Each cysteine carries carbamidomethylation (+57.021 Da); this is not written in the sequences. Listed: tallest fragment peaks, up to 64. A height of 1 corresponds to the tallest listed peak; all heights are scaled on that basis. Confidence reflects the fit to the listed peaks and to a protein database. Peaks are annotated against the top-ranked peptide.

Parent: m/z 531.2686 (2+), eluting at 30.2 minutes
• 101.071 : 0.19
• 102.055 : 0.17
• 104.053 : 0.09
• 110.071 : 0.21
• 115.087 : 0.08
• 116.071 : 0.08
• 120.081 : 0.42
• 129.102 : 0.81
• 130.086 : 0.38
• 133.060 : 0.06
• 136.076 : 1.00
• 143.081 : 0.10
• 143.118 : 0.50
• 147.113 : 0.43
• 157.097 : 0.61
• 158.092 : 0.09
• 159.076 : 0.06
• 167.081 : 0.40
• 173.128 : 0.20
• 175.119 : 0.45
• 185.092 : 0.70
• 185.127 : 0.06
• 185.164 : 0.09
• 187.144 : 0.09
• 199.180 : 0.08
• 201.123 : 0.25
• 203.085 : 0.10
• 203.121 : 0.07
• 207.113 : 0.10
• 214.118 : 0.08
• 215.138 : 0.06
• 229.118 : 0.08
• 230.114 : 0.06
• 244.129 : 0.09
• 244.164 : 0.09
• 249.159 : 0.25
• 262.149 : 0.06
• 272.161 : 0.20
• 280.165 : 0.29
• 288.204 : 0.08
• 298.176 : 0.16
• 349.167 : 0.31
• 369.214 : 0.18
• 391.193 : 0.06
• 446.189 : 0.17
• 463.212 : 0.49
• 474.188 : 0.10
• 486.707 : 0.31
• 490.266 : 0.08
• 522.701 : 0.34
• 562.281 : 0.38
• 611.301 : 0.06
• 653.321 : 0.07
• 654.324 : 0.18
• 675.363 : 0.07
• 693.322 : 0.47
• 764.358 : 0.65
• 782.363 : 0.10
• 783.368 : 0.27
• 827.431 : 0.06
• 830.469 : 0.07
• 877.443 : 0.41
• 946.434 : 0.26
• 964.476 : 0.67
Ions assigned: 147.113 = y1 +K, 349.167 = y3 +SD, 463.212 = y4 +N, 562.281 = y5 +V, 693.322 = y6 +M, 764.358 = y7 +A, 877.443 = y8 +L, 964.476 = y9 +S, 185.092 = b2 +PS, 298.176 = b3 +L, 369.214 = b4 +A, 129.102 = y1-18, 130.086 = y1-17, 244.129 = y2-18, 446.189 = y4-17, 167.081 = b2-18, 280.165 = b3-18, 783.368 = b8-17, 157.097 = a2, 173.128 = internal SL-28, 185.127 = internal LA, 201.123 = internal SL, 203.085 = internal AM, 214.118 = internal VN, 272.161 = internal SLA, 104.053 = M immonium
Likeliest peptide: PSLAMVNSDK
ID confidence: confident
Modified residues: none; Precursor mass error: +0.3 ppm; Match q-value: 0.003; Measured neutral mass: 1060.523 Da; Residues the ladder does not order: S8-D9

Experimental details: The proteins were cleaved with trypsin. MS instrument: Q Exactive | fragmentation: HCD.